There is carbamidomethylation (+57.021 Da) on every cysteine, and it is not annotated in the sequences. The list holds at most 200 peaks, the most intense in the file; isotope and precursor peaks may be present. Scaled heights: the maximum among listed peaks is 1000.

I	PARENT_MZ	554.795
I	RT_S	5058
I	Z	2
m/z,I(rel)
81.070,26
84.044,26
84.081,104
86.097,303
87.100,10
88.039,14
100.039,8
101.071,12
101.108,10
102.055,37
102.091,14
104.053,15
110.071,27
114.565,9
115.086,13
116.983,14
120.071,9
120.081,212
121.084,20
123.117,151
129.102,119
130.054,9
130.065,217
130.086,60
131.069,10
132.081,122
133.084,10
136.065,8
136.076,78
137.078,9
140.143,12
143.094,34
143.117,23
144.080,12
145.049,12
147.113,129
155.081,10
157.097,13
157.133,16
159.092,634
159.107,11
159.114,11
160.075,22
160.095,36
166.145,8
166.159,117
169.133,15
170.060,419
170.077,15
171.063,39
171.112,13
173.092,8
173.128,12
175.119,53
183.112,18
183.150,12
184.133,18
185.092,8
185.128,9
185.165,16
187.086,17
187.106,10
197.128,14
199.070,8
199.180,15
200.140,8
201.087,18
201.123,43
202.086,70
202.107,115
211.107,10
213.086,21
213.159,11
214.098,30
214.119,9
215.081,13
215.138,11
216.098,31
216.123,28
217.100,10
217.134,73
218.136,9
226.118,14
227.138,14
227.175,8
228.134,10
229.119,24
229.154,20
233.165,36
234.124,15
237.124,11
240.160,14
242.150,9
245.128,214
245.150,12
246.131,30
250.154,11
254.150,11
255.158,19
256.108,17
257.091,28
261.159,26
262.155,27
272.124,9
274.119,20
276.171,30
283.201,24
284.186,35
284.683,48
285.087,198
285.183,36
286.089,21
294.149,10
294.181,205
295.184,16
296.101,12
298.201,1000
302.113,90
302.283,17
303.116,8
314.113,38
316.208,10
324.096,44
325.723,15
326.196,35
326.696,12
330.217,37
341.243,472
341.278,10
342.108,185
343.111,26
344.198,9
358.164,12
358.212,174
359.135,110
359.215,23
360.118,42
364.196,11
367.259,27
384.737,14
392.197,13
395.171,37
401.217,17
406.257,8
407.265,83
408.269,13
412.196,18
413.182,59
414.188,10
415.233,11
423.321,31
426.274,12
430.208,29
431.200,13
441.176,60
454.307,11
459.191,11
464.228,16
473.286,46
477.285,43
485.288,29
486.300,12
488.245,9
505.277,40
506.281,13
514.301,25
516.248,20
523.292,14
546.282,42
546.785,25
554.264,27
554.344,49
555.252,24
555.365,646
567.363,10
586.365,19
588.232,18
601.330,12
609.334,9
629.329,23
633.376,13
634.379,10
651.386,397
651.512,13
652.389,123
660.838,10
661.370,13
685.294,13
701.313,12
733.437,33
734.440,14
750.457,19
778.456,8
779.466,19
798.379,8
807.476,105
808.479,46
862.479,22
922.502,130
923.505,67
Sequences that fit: {"WDGVPFIFK": "high"}
Mods: none
Monoisotopic mass: 1107.5753 Da
Share of listed intensity explained: 34%
Protein: Glucose-6-phosphate 1-dehydrogenase (G6PDH, D7FLD0)
Taxon: Ectocarpus siliculosus
Order taken from the database: P5-F6
Ion assignments:
mz,ion
147.11,y1
294.18,y2
407.27,y3
651.39,y5
326.20,y5++
750.46,y6
807.48,y7
922.50,y8
302.11,b2
359.14,b3
129.10,y1-H2O
130.09,y1-NH3
276.17,y2-H2O
274.12,a2
546.28,prec-NH3++
254.15,int(GVP)
272.12,int(DGV)
344.20,int(VPF)
358.21,int(PFI)
401.22,int(GVPF)
505.28,int(PFIF)
84.08,immonium K-NH3
86.10,immonium L/I
88.04,immonium D
101.11,immonium K
120.08,immonium F
159.09,immonium W
87.10,immonium L/I iso1
121.08,immonium F iso1
295.18,y2 iso1
303.12,b2 iso1
326.70,y5++ iso1
359.22,int(PFI) iso1
408.27,y3 iso1
506.28,int(PFIF) iso1
546.79,prec-NH3++ iso1
652.39,y5 iso1
808.48,y7 iso1
923.51,y8 iso1

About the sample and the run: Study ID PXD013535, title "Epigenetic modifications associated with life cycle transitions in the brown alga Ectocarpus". The sample derives from Ectocarpus siliculosus. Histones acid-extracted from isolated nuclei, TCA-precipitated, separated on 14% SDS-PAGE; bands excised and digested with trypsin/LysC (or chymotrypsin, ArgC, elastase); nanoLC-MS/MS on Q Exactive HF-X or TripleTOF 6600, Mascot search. Sample details: strain: Ec32; material: histones from isolated nuclei; extract: acid-extracted histones, SDS-PAGE gel band, protease digest. Protease: trypsin. MS instrument: Q Exactive HF-X | fragmentation: HCD.